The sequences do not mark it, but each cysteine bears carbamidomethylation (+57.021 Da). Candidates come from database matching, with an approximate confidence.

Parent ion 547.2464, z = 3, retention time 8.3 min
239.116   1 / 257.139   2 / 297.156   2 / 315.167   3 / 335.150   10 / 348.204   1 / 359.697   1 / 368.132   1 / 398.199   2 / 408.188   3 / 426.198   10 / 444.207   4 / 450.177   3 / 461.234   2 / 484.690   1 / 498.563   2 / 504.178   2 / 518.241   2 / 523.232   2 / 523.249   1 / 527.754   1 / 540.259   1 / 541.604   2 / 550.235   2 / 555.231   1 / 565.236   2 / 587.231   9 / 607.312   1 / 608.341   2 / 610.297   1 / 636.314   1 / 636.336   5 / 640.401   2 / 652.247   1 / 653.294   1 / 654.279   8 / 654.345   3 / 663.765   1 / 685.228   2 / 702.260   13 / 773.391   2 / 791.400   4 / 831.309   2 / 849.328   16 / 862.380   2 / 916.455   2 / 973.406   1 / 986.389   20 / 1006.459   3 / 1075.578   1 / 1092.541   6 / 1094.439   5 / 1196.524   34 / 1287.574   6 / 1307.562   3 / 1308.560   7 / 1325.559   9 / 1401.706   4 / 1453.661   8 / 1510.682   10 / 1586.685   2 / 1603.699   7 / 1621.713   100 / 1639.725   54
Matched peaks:
m/z 297.16: b3-H2O
m/z 315.17: b3
m/z 335.15: y2
m/z 348.20: int. PIH
m/z 426.20: b4-H2O
m/z 444.21: b4
m/z 450.18: y3
m/z 484.69: y7-H2O 2+
m/z 518.24: b9-H2O 2+
m/z 523.25: b5-H2O
m/z 550.24: y8 2+
m/z 587.23: y4
m/z 610.30: int. PIHFD
m/z 636.34: b6-H2O
m/z 653.29: b11 2+
m/z 654.28: y10-H2O 2+
m/z 654.35: b6
m/z 685.23: y5-NH3
m/z 702.26: y5
m/z 773.39: b7-H2O
m/z 791.40: b7
m/z 831.31: y6-H2O
m/z 849.33: y6
m/z 986.39: y7
m/z 1196.52: y9
m/z 1287.57: b11-H2O
m/z 1307.56: y10-H2O
m/z 1325.56: y10
m/z 1453.66: y11
m/z 1510.68: y12
m/z 1639.73: precursor
Best match: EGKEPIHFDHDCR
Probability correct: 99%
Chemical formula: C69H102N22O23S | Error: -2.1 ppm | Share of listed intensity explained: 59% | Protein match: 4Fe-4S ferredoxin iron-sulfur binding domain protein (Amuc_0984, B2UQS8) | Measured neutral mass: 1638.717 Da | Residues whose order the peaks leave open: C12-R13

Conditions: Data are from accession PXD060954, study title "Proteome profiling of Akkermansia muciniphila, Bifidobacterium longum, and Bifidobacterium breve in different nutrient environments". Material from Akkermansia muciniphila ATCC BAA-835 was analysed. Proteolytic enzyme: trypsin. Source instrument: timsTOF Pro.